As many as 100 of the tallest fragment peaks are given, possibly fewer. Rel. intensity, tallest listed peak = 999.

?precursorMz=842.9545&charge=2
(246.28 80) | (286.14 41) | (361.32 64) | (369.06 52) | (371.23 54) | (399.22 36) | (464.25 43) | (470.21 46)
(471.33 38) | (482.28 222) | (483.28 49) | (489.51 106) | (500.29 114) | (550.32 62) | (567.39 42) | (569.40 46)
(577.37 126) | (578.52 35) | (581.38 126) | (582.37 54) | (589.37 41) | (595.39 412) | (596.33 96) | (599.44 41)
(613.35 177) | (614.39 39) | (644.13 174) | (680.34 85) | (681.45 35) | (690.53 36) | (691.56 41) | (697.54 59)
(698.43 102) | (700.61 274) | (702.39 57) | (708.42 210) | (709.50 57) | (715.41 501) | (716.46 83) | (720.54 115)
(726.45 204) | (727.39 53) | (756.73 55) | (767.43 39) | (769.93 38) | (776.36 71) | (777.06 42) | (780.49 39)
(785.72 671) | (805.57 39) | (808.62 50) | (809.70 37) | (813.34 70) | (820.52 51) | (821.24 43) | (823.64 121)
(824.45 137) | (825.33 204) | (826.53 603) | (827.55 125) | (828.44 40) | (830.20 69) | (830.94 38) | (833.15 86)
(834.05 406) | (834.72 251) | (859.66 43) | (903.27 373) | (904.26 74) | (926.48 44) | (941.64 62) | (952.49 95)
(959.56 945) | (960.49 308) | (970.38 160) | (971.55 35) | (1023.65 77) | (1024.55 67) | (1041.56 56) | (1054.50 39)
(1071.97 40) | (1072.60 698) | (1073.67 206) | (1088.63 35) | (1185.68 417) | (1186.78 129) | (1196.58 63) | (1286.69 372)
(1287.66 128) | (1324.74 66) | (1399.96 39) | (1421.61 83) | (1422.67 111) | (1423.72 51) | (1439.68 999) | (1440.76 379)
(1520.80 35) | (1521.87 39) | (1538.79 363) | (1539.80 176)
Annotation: 246.28 is y2, 286.14 is b3, 361.32 is y3, 371.23 is a4, 399.22 is b4, 482.28 is b5-H2O, 489.51 is y4, 500.29 is b5, 595.39 is b6-H2O, 613.35 is b6, 614.39 is b6 13C, 644.13 is y11^2, 698.43 is a7 or y6-NH3, 700.61 is y12^2, 708.42 is b7-H2O, 715.41 is y6, 716.46 is y6 13C, 720.54 is b13^2, 726.45 is b7, 727.39 is b7 13C, 785.72 is y14^2, 824.45 is b8-NH3, 834.05 is precursor-H2O^2, 834.72 is precursor-NH3^2, 952.49 is b9-H2O, 959.56 is y8, 960.49 is y8 13C, 970.38 is b9, 971.55 is b9 13C, 1054.50 is y9-H2O, 1072.60 is y9, 1073.67 is y9 13C, 1185.68 is y10, 1186.78 is y10 13C, 1196.58 is b11, 1286.69 is y11, 1287.66 is y11 13C, 1324.74 is b12, 1422.67 is b13-NH3, 1423.72 is b13-NH3 13C, 1439.68 is b13, 1440.76 is b13 13C, 1520.80 is b14-H2O, 1521.87 is b14-NH3, 1538.79 is b14, 1539.80 is b14 13C
First choice: N[Deamidated]GILTLIDEPEKDVK, probability 98%
Elemental formula: C74H125N17O27
Explained intensity: 72%
Bonds covered: 11 of 14
Order taken from the database: G2-I3, D8-E9, P10-E11

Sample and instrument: organism=Bacteroides thetaiotaomicron. Bacteroides thetaiotaomicron strain 3731 was grown on seaweed-derived carrageenan or galactose as the sole carbon source, in triplicate. Soluble, secreted and membrane proteomes were enriched and analysed by LC-MS/MS to find proteins used in seaweed polysaccharide degradation. Recorded for this sample: strain: 3731. The protease used was trypsin. These are CID spectra acquired on LTQ Orbitrap Classic. Low-resolution MS/MS; allow 0.5 m/z on fragment masses.